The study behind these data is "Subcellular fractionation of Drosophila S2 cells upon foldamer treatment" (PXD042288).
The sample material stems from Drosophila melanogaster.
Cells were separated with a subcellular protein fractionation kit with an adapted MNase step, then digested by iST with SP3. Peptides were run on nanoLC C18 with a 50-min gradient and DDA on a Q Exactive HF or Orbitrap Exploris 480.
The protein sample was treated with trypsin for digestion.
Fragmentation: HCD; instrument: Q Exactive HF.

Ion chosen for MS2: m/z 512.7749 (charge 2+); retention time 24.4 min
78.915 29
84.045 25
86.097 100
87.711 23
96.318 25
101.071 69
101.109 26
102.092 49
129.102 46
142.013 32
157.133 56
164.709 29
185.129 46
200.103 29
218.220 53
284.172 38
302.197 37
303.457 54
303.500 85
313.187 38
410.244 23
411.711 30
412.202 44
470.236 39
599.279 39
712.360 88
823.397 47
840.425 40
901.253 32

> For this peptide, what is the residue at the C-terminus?
Lysine [K].

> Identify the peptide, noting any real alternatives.
LAQLEGEHK
Confidence: confident
Alternatives: none

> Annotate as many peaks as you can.
284.172 y2
470.236 y4
599.279 y5
712.360 y6
840.425 y7
185.129 b2
313.187 b3
129.102 y1-18
823.397 y7-17
411.711 y7-18^2
412.202 y7-17^2
157.133 a2
200.103 int AQ
84.045 immonium E-18
86.097 immonium L/I
101.071 immonium Q

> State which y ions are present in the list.
y2, y4, y5, y6 and y7.

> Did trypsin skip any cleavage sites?
No missed sites.